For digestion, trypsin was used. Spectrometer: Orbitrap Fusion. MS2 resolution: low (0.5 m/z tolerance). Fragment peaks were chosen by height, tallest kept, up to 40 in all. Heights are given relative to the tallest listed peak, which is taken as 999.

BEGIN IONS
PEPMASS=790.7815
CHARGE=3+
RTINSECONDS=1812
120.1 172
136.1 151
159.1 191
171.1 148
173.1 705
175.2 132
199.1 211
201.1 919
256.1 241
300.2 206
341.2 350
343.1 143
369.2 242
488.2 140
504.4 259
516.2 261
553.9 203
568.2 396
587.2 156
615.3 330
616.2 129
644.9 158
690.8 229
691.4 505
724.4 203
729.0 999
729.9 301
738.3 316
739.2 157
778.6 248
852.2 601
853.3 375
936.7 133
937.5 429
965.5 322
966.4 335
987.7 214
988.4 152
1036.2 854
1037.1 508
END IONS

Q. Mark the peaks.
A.
| m/z | ion |
|---|---|
| 175.2 | y1 |
| 343.1 | y3 |
| 568.2 | y5 |
| 341.2 | y6(2+) |
| 738.3 | y7 |
| 965.5 | y9 |
| 729.0 | y14(2+) |
| 778.6 | y15(2+) |
| 987.7 | y19(2+) |
| 1036.2 | y20(2+) |
| 691.4 | y20(3+) |
| 724.4 | y21(3+) |
| 201.1 | b2 |
| 300.2 | b3 |
| 199.1 | b4(2+) |
| 173.1 | a2 |
| 369.2 | a4 |
| 644.9 | y12(2+) or b13-H2O(2+) |
| 852.2 | y16(2+) or y8 |
| 120.1 | imm F |
| 739.2 | y7+i |

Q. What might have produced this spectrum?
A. SIVPTGIFVPASHVINGLPQPAR
Certainty: secure

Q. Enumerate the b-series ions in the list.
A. b2, b3 and b4.

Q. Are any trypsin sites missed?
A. None.

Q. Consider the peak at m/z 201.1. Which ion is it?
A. That peak, m/z 201.1, is b2: the first 2 residues (SI), charge 1+.